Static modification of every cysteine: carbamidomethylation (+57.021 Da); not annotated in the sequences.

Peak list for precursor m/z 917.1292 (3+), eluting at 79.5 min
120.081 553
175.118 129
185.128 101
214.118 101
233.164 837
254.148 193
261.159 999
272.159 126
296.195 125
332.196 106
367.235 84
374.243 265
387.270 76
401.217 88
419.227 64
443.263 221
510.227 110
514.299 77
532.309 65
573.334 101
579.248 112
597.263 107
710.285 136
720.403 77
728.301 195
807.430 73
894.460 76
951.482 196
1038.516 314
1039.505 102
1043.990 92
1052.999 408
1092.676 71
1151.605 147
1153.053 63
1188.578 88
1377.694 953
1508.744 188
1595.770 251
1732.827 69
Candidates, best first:
1. LFLASLPSSTHSMPELSGSSFGEVLR | 0.99
PTMs: none; Monoisotopic mass: 2748.3793 Da; Error: -4.9 ppm; Intensity explained: 85%; Bonds covered: 18 of 25; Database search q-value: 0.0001; From protein: PAS domain-containing serine/threonine-protein kinase (Pask, Q8CEE6); Position in protein: 1006-1031; Taxon: Mus musculus; Order not shown by the fragments: L1-F2, P7-T10, P14-E15, G22-E23, V24-L25
Ion assignments:
175.12	y1
387.27	y3
573.33	y5
720.40	y6
807.43	y7
894.46	y8
951.48	y9
1038.52	y10
1151.61	y11
1377.69	y13
1508.74	y14
1595.77	y15
1732.83	y16
1053.00	y20^2
1153.05	y22^2
1188.58	y23^2
261.16	b2
374.24	b3
532.31	b5
1043.99	y20-H2O^2
514.30	b5-H2O
233.16	a2
185.13	int. LA
254.15	int. LAS-H2O
272.16	int. LAS
332.20	int. FLA
419.23	int. FLAS
510.23	int. PSSTH
597.26	int. PSSTHS
120.08	Imm-F

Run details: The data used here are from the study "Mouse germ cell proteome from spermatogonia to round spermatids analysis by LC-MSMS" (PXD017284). The analysed material came from Mus musculus. Recorded for this sample: material: male germ cells; fraction: fraction 5. Peptides were produced with trypsin as the protease. Instrument: Q Exactive HF (fragmentation by HCD).